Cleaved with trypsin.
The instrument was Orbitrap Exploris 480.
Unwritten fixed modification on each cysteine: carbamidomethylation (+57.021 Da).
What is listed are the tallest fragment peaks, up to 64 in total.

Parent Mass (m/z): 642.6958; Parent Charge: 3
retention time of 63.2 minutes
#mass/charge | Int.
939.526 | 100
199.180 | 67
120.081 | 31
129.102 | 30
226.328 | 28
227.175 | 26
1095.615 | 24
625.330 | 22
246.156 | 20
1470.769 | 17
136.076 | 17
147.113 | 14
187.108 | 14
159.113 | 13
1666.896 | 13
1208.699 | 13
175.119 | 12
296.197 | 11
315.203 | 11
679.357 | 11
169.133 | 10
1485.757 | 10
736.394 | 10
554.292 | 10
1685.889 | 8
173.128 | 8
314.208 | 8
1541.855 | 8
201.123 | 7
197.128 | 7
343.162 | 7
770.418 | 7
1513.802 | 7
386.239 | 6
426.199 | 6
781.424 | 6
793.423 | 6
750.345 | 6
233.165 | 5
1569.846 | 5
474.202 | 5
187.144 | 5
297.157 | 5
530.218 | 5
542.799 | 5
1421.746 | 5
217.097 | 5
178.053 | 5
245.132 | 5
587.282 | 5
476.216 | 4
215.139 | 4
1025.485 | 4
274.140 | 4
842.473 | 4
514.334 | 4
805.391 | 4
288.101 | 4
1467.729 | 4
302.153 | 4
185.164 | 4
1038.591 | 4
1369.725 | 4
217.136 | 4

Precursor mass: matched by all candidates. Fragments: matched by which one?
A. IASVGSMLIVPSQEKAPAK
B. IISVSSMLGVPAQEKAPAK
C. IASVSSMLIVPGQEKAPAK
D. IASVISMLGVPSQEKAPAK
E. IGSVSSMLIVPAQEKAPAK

B, IISVSSMLGVPAQEKAPAK. Matched b and y ions per candidate: 4 for A, 12 for B, 4 for C, 4 for D and 8 for E.

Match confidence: 0.99
Interpreted peaks: 147.113 -> y1 | 315.203 -> y3 | 386.239 -> y4 | 514.334 -> y5 | 842.473 -> y8 | 939.526 -> y9 | 1038.591 -> y10 | 1095.615 -> y11 | 1208.699 -> y12 | 1513.802 -> y15 | 227.175 -> b2 | 314.208 -> b3 | 129.102 -> y1-H2O | 201.123 -> y2-NH3 | 296.197 -> b3-H2O | 199.180 -> a2 | 159.113 -> int(SV-CO) | 169.133 -> int(VP-CO) | 187.108 -> int(SV) | 197.128 -> int(VP) | 217.136 -> int(ML-CO) | 245.132 -> int(ML) | 274.140 -> int(SVS) | 297.157 -> int(PAQ) | 302.153 -> int(MLG) | 426.199 -> int(PAQE) | 554.292 -> int(PAQEK) | 625.330 -> int(PAQEKA)